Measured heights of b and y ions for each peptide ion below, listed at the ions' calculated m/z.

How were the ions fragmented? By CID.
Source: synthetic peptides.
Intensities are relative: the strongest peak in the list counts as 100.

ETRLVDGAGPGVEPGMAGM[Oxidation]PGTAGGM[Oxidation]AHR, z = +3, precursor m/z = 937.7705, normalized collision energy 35
312.178 3 y2+
357.693 3 b6++
358.169 2 y7++
383.215 5 y3+
387.199 2 b3+
421.722 5 b8++
437.203 3 y9++
485.730 23 y10++
498.759 2 b10++
527.270 8 b11++
530.250 3 y4+
559.247 6 y11++
587.272 5 y5+
599.351 8 b5+
623.277 6 y13++
641.325 3 b13++
644.293 14 y6+
688.797 5 y14++
689.852 3 b14++
714.378 50 b6+
715.330 33 y7+
717.308 5 y15++
718.362 6 b15++
765.834 100 y16++
771.400 3 b7+
783.883 11 b16++
816.378 9 y8+
819.401 12 b17++
830.355 16 y17++
842.437 27 b8+
847.912 19 b18++
873.400 36 y9+
879.890 12 y18++
899.458 25 b9+
908.400 6 y19++
921.430 36 b19++
956.927 6 y20++
970.452 92 y10+
985.438 20 y21++
996.511 2 b10+
998.467 3 b21++
1020.956 5 y22++
1048.991 3 b22++
1049.467 75 y23++
1053.532 9 b11+
1084.509 5 b23++
1106.980 9 y24++
1113.020 5 b24++
1117.488 5 y11+
1141.531 3 b25++
1152.601 27 b12+
1156.514 3 y25++
1174.509 14 y12+
1213.057 2 y26++
1215.048 3 b26++
1245.546 16 y13+
1250.567 3 b27++
1281.643 62 b13+
1319.096 11 b28++
1341.631 2 y28++
1376.587 5 y14+
1378.696 2 b14+
1433.608 3 y15+
1435.718 5 b15+
1530.661 17 y16+
1566.758 5 b16+
1637.795 5 b17+
1659.704 3 y17+
1694.817 3 b18+
1841.852 6 b19+

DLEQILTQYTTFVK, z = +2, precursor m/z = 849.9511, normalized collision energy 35
246.181 3 y2+
358.161 14 b3+
393.250 20 y3+
443.737 3 y7++
486.219 22 b4+
494.297 40 y4+
550.803 6 y9++
595.345 31 y5+
599.304 53 b5+
607.345 5 y10++
671.374 13 y11++
712.388 47 b6+
735.896 14 y12++
758.408 67 y6+
792.438 22 y13++
813.435 56 b7+
886.467 40 y7+
941.494 18 b8+
987.515 99 y8+
1100.599 100 y9+
1104.557 30 b9+
1205.605 24 b10+
1213.683 26 y10+
1306.652 9 b11+
1341.741 9 y11+
1453.721 8 b12+
1470.784 3 y12+
1552.789 40 b13+

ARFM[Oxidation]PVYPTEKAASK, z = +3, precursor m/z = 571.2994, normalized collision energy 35
252.661 2 y5++
261.628 4 b4++
310.155 11 b5++
359.689 43 b6++
367.706 4 y7++
375.214 4 b3+
376.219 6 y4+
416.232 54 y8++
441.221 35 b7++
489.747 2 b8++
497.764 28 y9++
504.314 6 y5+
522.249 54 b4+
540.271 4 b9++
547.298 4 y10++
595.824 4 y11++
633.357 7 y6+
704.358 4 b12++
718.370 46 b6+
734.404 15 y7+
739.877 4 b13++
783.393 4 b14++
831.457 100 y8+
881.434 41 b7+
994.520 37 y9+

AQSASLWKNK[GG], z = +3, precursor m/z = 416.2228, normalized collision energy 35
200.103 30 b2+
252.150 2 y3++
261.156 7 y1+
287.135 3 b3+
345.190 19 y4++
358.172 2 b4+
375.199 6 y2+
401.732 10 y5++
436.735 2 b8++
445.204 15 b5+
480.767 12 y7++
493.756 4 b9++
503.294 16 y3+
524.283 100 y8++
558.288 21 b6+
588.312 3 y9++
689.373 18 y4+
802.457 1 y5+
889.489 2 y6+

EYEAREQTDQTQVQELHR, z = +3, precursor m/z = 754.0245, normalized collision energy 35
293.113 3 b2+
312.178 17 y2+
341.685 5 y5++
391.219 6 y6++
422.156 2 b3+
425.262 22 y3+
455.249 5 y7++
493.193 2 b4+
505.773 10 y8++
554.305 41 y4+
561.739 11 b9++
569.802 20 y9++
625.768 9 b10++
627.315 9 y10++
649.294 17 b5+
676.292 16 b11++
677.839 6 y11++
682.363 100 y5+
740.321 11 b12++
741.868 23 y12++
778.337 7 b6+
781.432 96 y6+
789.855 14 b13++
806.390 4 y13++
853.884 4 b14++
884.440 6 y14++
906.395 18 b7+
909.490 56 y7+
918.406 13 b15++
919.959 30 y15++
974.948 4 b16++
984.480 34 y16++
1007.443 10 b8+
1010.538 28 y8+
1043.477 42 b17++
1066.012 4 y17++
1122.470 38 b9+
1138.596 6 y9+
1250.528 13 b10+
1253.623 3 y10+
1351.576 7 b11+
1479.635 6 b12+
1578.703 4 b13+
1948.888 1 b16+

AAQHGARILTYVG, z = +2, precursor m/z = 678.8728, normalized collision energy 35
338.171 1 y3+
346.683 2 b7++
403.225 3 b8++
408.199 3 b4+
411.248 9 y7++
439.219 2 y4+
459.767 7 b9++
465.220 2 b5+
510.291 23 b10++
536.258 2 b6+
543.806 7 y10++
552.303 1 y5+
591.823 51 b11++
607.836 2 y11++
641.357 100 b12++
643.354 7 y12++
692.359 3 b7+
805.443 5 b8+
821.488 2 y7+
892.525 2 y8+
918.527 15 b9+
949.547 10 y9+
1019.574 7 b10+
1086.605 5 y10+
1182.638 5 b11+